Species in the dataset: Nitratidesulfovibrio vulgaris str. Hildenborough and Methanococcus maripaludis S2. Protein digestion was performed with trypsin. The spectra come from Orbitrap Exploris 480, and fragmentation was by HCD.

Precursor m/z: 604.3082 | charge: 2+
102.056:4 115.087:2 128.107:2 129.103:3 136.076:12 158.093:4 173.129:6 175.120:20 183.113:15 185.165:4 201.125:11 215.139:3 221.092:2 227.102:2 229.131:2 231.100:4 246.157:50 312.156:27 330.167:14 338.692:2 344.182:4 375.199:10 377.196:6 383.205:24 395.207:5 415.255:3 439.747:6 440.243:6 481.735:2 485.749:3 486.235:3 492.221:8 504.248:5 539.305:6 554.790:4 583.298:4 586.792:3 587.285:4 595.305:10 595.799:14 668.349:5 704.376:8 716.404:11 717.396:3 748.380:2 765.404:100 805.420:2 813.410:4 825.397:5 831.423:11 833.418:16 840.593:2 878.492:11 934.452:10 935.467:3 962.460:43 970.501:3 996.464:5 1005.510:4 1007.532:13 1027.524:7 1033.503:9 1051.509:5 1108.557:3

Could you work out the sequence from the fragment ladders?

The precursor m/z of 604.3082 at charge 2+ translates to a neutral mass of 1206.602 Da.

y series, C-terminal end first, starting from the mass of water plus a proton (19.018):
y1 175.120: +156.102 = R
y2 246.157: +71.037 = A
y3 375.199: +129.042 = E
y4 504.248: +129.049 = E
y6 716.404: +212.156 = maybe L/I + V; order not shown
y7 831.423: +115.019 = D
How far from the last y ion to MH+? 376.19 = an unassigned stretch

Starting from a proton (1.007), the b series reads from the N-terminus:
b2 221.092: +220.085 = maybe G + Y; order not shown
b3 377.196: +156.104 = R
b4 492.221: +115.025 = D
b6 704.376: +212.155 = maybe L/I + V; order not shown
b7 833.418: +129.042 = E
b8 962.460: +129.042 = E
b9 1033.503: +71.043 = A
Remaining mass between the last b ion and MH+ - H2O: 156.10 = R

The steps fix (220.085 Da)RD(212.155 Da)EEAR, where a mass stands for residues that they leave open.

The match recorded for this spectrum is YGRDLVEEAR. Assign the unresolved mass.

220.085 = YG (calculated 220.085)
212.155 = LV (calculated 212.152)
Calculated mass 1206.599 Da; observed 1206.602 Da.

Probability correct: 0.99
Identified fragments: 102.056 = imm. E | 136.076 = imm. Y | 158.093 = y1-NH3 | 175.120 = y1 | 221.092 = b2 | 229.131 = y2-NH3 | 246.157 = y2 | 344.182 = b6-NH3 2+ | 375.199 = y3 | 377.196 = b3 | 481.735 = b8 2+ | 485.749 = y8-NH3 2+ | 486.235 = y4-H2O | 492.221 = b4 | 504.248 = y4 | 595.305 = parent-H2O 2+ | 595.799 = parent-NH3 2+ | 704.376 = b6 | 716.404 = y6 | 805.420 = a7 | 813.410 = y7-H2O | 831.423 = y7 | 833.418 = b7 | 962.460 = b8 | 970.501 = y8-NH3 | 1005.510 = a9 | 1027.524 = y9-NH3 | 1033.503 = b9
Further peaks fit a co-eluting peptide: VTELPEVQHR/2 at m/z 604.33, with 201.125 = b2 | 330.167 = b3 | 539.305 = y4 | 668.349 = y5 | 765.404 = y6 | 878.492 = y7 | 1007.532 = y8